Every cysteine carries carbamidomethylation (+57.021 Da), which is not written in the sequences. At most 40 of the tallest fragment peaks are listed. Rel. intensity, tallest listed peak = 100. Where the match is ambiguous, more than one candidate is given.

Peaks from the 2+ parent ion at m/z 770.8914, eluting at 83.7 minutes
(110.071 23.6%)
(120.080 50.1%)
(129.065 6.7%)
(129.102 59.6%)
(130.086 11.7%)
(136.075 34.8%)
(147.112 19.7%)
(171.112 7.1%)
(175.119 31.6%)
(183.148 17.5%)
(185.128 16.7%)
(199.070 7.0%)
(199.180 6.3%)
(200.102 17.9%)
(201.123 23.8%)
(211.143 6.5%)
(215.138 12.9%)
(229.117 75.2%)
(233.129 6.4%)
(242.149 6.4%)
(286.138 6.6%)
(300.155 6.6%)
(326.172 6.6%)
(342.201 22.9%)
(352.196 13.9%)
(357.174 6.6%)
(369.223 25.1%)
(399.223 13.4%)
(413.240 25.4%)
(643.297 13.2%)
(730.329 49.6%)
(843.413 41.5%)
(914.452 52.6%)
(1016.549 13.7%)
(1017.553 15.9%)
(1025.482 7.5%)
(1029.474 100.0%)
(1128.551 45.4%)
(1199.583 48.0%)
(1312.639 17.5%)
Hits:
1. VEIAVDALSCNPPR | 0.99
Mods: only the fixed ones
Formula: C65H109N19O22S
Calculated mass: 1539.7715 Da
Intensity explained: 64%
Bonds covered: 10 of 13
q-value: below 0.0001
Organism: Mytilus edulis
Measured neutral mass: 1539.768 Da
Order not shown by the fragments: V1-E2, C10-N11
Explained peaks: [(175.12, "y1"), (369.22, "y3"), (643.30, "y5"), (730.33, "y6"), (843.41, "y7"), (914.45, "y8"), (1029.47, "y9"), (1128.55, "y10"), (1199.58, "y11"), (229.12, "b2"), (342.20, "b3"), (413.24, "b4"), (352.20, "y3-NH3"), (201.12, "a2"), (171.11, "int(AV)"), (185.13, "int(IA)"), (286.14, "int(AVD)"), (300.16, "int(DAL)"), (357.17, "int(AVDA)"), (399.22, "int(IAVD)")]

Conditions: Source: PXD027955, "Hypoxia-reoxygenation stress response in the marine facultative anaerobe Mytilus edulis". The material is from Mytilus edulis. The peptides come from proteins digested with trypsin. Spectrometer: Q Exactive.